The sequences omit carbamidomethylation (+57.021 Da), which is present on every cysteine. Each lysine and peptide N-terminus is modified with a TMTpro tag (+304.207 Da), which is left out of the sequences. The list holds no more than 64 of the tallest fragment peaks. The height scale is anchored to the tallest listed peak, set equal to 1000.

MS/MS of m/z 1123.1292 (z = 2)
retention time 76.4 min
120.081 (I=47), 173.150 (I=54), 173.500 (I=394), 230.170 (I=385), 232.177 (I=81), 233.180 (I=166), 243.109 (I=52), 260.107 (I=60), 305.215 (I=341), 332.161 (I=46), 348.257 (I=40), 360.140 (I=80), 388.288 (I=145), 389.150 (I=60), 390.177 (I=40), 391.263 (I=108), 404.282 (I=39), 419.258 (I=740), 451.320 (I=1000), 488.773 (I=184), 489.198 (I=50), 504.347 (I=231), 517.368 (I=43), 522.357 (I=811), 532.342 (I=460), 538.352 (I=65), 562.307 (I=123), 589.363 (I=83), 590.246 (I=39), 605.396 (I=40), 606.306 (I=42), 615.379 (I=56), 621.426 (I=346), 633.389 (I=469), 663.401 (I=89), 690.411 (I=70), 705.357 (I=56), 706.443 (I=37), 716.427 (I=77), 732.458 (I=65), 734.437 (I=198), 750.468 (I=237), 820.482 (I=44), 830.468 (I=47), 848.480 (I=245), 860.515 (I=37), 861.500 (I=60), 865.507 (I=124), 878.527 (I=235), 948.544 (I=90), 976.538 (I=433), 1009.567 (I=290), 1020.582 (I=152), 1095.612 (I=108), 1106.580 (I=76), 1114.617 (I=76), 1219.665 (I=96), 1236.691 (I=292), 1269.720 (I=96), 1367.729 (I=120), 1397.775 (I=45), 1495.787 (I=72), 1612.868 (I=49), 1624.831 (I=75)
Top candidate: NLTTNQFLMQEVAK
Conf.: 0.99
PTMs: only the fixed ones; Calculated mass: 2244.2433 Da; Error: +0.2 ppm; Intensity explained: 75%; Measured neutral mass: 2244.244 Da
Explained peaks:
m/z 120.08: imm F
m/z 243.11: NQ internal
m/z 260.11: MQ internal
m/z 305.22: cleaved tag
m/z 389.15: MQE internal
m/z 390.18: NQF internal
m/z 391.26: a1
m/z 419.26: b1
m/z 451.32: y1
m/z 504.35: a2
m/z 522.36: y2
m/z 532.34: b2
m/z 605.40: a3
m/z 615.38: b3-H2O
m/z 621.43: y3
m/z 633.39: b3
m/z 706.44: a4
m/z 716.43: b4-H2O
m/z 732.46: y4-H2O
m/z 734.44: b4
m/z 750.47: y4
m/z 820.48: a5
m/z 830.47: b5-H2O
m/z 848.48: b5
m/z 860.52: y5-H2O
m/z 861.50: y5-NH3
m/z 878.53: y5
m/z 948.54: a6
m/z 976.54: b6
m/z 1009.57: y6
m/z 1106.58: b7-NH3
m/z 1114.62: precursor-NH3++
m/z 1219.67: b8-NH3
m/z 1236.69: b8
m/z 1269.72: y8
m/z 1367.73: b9
m/z 1397.78: y9
m/z 1495.79: b10
m/z 1612.87: y11
m/z 1624.83: b11

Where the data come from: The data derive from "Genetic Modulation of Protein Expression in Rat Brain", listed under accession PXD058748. Source species: Rattus norvegicus. Experimental condition: material: whole brain. Protease used: trypsin. Instrument used: Orbitrap Fusion. Fragmentation used: HCD.